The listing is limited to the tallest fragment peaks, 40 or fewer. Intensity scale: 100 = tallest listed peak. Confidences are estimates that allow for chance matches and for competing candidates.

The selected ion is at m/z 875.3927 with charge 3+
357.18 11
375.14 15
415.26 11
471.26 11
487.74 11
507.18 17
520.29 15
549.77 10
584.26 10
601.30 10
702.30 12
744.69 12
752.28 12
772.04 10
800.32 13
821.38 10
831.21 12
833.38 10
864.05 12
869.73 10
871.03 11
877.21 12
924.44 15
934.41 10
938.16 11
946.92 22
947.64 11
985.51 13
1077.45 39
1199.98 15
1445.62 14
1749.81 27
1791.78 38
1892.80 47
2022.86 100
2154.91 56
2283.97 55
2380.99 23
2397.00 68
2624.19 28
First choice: no reliable match

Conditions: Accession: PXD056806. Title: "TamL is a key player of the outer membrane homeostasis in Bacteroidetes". Derived from Flavobacterium johnsoniae. Experimental condition: medium: CYE medium. Proteins were digested with trypsin. Instrument for these spectra: timsTOF Pro.